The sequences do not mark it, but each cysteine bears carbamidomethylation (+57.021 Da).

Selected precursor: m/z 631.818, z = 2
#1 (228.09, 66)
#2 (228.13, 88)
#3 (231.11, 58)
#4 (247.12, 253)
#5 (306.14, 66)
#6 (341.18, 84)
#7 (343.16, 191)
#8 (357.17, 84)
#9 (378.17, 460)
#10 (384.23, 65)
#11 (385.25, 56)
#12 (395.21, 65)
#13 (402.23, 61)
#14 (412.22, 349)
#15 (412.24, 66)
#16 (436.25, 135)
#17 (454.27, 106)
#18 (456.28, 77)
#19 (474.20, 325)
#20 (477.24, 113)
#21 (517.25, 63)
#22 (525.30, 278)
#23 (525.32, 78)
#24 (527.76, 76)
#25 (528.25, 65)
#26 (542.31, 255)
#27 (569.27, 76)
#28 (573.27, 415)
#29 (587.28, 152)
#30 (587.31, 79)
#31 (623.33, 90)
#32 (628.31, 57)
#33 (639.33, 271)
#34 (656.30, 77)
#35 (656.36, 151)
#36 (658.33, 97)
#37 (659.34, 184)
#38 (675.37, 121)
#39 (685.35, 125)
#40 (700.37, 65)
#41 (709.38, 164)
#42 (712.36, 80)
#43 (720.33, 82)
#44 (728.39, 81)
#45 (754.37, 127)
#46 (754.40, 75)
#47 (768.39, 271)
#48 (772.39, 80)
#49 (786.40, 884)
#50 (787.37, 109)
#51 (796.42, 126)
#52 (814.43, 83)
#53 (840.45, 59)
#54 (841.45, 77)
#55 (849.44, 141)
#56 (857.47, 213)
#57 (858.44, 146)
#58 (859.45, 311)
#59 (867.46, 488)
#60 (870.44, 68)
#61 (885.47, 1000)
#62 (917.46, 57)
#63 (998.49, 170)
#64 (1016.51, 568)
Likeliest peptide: ASASLLDQVMVE
Match confidence: likely
Precursor neutral mass: 1261.621 Da
Assignments:
231.11 → internal VM
247.12 → y2
343.16 → internal DQV
378.17 → y3
412.22 → b5-H2O
474.20 → internal DQVM
477.24 → y4
525.30 → b6-H2O
587.28 → y5-H2O
658.33 → b7
720.33 → y6
768.39 → b8-H2O
786.40 → b8
857.47 → a9
867.46 → b9-H2O
885.47 → b9
998.49 → b10-H2O
1016.51 → b10

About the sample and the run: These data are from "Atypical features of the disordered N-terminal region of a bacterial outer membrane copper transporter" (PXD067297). The sample analysed here came from Caulobacter vibrioides NA1000. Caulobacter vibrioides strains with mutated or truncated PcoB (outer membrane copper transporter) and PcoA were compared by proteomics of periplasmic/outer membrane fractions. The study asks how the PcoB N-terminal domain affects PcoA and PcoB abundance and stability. Recorded for this sample: strain: NA1000; medium: PYE. Protein digestion was performed with trypsin. MS used: timsTOF Pro.